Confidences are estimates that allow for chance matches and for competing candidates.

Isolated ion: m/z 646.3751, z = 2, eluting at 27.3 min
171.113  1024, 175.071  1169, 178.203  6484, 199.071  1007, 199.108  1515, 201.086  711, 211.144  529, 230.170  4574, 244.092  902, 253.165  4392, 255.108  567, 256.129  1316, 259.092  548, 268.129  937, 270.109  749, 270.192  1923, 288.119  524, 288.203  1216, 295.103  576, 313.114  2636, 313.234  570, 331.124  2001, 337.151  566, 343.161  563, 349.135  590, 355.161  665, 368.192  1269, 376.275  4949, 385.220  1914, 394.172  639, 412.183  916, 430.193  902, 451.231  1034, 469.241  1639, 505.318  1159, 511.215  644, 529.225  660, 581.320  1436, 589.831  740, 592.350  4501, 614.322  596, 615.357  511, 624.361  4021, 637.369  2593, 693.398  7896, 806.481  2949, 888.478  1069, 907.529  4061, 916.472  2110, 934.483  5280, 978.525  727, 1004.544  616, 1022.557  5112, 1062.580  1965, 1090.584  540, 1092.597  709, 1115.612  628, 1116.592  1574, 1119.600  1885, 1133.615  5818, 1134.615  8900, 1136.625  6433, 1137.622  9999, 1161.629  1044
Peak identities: 376.275 [y1 +K[TMT6plex]], 505.318 [y2 +E], 592.350 [y3 +S], 693.398 [y4 +T], 806.481 [y5 +L], 907.529 [y6 +T], 1022.557 [y7 +D], 589.831 [y8++ +R], 270.192 [b2 +LR], 385.220 [b3 +D], 916.472 [b8], 1004.544 [y7-H2O], 1161.629 [y8-NH3], 581.320 [y8-NH3++], 253.165 [b2-NH3], 368.192 [b3-NH3], 469.241 [b4-NH3], 888.478 [a8], 637.369 [parent-H2O++], 230.170 [tag ion]
ID: LRDTLTSEK[TMT6plex]
Estimated probability: 0.99
Molecular formula: C52[13C]4H99N14[15N]O19; Precursor mass error: +0.8 ppm; Bond coverage: 8 of 8; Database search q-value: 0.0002; From protein: Calcyclin-binding protein (Cacybp, Q9CXW3); Protein positions: 27-35; Stretches of unproven order: none

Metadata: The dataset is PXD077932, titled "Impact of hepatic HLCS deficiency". Sampled organism(s): Mus musculus. Experimental condition: run type: fraction series; material: liver; genotype: Hlcs floxed; time: 24 h fasted; tmt mix: eGFP-injected control and iCre-injected Hlcs liver knockout; fraction: 23. Digested with trypsin. How were the spectra acquired? On Orbitrap Fusion Lumos, using HCD.